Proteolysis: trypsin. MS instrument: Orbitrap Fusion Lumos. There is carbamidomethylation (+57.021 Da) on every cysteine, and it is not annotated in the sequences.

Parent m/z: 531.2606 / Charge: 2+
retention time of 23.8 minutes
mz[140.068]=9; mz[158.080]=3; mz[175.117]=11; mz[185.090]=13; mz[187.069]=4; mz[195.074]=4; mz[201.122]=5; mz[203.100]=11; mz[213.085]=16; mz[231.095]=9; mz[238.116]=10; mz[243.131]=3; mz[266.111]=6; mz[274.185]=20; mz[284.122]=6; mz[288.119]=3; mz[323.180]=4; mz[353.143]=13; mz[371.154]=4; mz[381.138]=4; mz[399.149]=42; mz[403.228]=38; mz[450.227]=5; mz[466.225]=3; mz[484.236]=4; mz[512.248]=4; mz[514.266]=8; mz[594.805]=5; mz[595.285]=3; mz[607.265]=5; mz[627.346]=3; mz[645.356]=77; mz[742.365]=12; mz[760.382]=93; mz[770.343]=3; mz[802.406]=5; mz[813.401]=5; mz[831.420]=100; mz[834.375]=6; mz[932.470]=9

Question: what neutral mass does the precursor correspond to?
Multiplying (m/z − 1.00728) by 2 gives a neutral mass of 1060.507 Da.

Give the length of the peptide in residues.
9 residues in total.

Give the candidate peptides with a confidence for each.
{"ETADLEEVR": "high, 99%"}

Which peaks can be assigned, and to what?
ion	m/z
y1	175.117
y2	274.185
y3	403.228
y5	645.356
y5²⁺	323.180
y6	760.382
y7	831.420
y8	932.470
b2	231.095
y4-H2O	514.266
y5-H2O	627.346
y6-H2O	742.365
y7-H2O	813.401
b2-H2O	213.085
b3-H2O	284.122
b4-H2O	399.149
a2	203.100
internal AD	187.069
internal LE	243.131
internal TAD	288.119

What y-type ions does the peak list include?
y1, y2, y3, y5, y6, y7 and y8.

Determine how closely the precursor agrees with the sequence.
Expected m/z 531.2591; deviation +2.8 ppm.

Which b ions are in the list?
b2.